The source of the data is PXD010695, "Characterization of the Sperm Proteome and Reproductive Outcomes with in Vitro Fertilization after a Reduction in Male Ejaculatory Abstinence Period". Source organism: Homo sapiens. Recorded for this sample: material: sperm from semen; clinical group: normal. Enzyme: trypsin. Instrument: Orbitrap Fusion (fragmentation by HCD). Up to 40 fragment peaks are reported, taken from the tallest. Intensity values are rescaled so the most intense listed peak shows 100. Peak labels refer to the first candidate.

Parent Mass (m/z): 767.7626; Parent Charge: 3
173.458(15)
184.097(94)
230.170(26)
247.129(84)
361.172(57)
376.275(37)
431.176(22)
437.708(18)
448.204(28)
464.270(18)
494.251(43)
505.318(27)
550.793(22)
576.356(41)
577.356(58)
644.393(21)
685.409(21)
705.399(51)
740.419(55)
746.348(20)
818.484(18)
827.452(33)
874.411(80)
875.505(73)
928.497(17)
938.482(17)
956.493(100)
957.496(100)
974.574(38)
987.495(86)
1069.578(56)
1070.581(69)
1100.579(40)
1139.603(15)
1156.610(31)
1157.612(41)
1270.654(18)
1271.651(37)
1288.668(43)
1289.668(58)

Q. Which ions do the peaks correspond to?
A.
* 376.275 = y1
* 505.318 = y2
* 576.356 = y3
* 705.399 = y4
* 818.484 = y5
* 875.505 = y6
* 974.574 = y7
* 746.348 = b5
* 874.411 = b6
* 987.495 = b7
* 1100.579 = b8
* 230.170 = whole tag

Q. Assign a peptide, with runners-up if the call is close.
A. [TMT6plex]-NESADQLIQVVGIEAEK[TMT6plex]
ID confidence: almost certain, 99%
Competing matches: -

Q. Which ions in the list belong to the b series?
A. b5, b6, b7 and b8.

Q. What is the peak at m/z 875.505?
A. The peak at m/z 875.505 is assigned to y6, which represents the last 6 residues (GIEAEK), charge 1+.